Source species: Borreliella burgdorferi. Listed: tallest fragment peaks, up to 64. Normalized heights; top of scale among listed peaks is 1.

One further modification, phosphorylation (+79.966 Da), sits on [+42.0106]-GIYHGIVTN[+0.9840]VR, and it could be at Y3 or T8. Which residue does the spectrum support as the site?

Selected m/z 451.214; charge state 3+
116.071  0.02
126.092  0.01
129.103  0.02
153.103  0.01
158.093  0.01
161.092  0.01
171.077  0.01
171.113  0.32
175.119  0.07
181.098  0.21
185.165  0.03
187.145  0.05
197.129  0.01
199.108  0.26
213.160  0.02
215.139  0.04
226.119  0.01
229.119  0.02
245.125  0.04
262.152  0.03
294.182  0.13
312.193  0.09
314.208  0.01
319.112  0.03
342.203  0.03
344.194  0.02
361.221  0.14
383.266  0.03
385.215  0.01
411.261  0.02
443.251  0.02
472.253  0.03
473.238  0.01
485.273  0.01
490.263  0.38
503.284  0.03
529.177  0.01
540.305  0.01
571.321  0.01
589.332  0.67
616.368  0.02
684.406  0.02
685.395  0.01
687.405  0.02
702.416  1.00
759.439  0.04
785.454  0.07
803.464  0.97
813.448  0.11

Fits Y3, not T8: y4 at 490.263, y5 at 589.332 and y6 at 702.416. The modification lies on Y3, hence [+42.0106]-GIY[+79.9663]HGIVTN[+0.9840]VR.

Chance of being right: 90%
Interpreted peaks:
* 175.119 = y1
* 490.263 = y4
* 589.332 = y5
* 702.416 = y6
* 759.439 = y7
* 158.093 = y1-NH3
* 472.253 = y4-H2O
* 473.238 = y4-NH3
* 571.321 = y5-H2O
* 684.406 = y6-H2O
* 685.395 = y6-NH3
* 171.113 = internal GI
* 185.165 = internal IV-CO
* 213.160 = internal IV
* 314.208 = internal IVT